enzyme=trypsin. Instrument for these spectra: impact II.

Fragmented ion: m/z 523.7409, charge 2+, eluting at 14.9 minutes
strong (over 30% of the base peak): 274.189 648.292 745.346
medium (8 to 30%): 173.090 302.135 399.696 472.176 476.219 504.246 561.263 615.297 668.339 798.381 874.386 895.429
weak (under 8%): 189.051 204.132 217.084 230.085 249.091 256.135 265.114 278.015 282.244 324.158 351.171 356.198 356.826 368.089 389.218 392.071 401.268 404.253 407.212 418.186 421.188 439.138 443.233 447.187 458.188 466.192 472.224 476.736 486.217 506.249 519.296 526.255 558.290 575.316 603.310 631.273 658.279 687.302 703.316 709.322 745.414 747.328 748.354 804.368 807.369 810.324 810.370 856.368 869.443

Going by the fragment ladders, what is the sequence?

The precursor is at m/z 523.7409, its charge is 2+, and its neutral mass is 1045.467 Da.

Stepping through the y ions from the C-terminus, beginning from water plus a proton (19.018):
y2 274.189: +255.171 = a mass that would fit R + V
y3 389.218: +115.029 = D
y4 504.246: +115.028 = D
y5 561.263: +57.017 = G
y6 648.292: +87.029 = S
y7 745.346: +97.054 = P
y8 874.386: +129.040 = E
What is left from the last y ion to MH+: 172.09 = a mass that would fit A + T

Reading from the N-terminal end, the b series starts at a proton (1.007):
b2 173.090: +172.083 = a mass that would fit A + T
b3 302.135: +129.045 = E
b5 486.217: +184.082 = a mass that would fit P + S
b7 658.279: +172.062 = a mass that would fit D + G
MH+ less water exceeds the last b ion by 370.18, corresponding to a gap, not read here

Sequence with mass gaps: [gap 172.083]EPSGDD[gap 255.171].

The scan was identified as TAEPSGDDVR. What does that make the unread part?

The gap of 172.083 is TA, calculated 172.085.
The gap of 255.171 is VR, calculated 255.170.
Its calculated mass is 1045.468 Da, and the precursor gives 1045.467.

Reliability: 99%
Peaks accounted for:
- 173.090: b2
- 274.189: y2
- 302.135: b3
- 389.218: y3
- 486.217: b5
- 504.246: y4
- 561.263: y5
- 631.273: y6-NH3
- 648.292: y6
- 658.279: b7
- 745.346: y7
- 856.368: y8-H2O
- 874.386: y8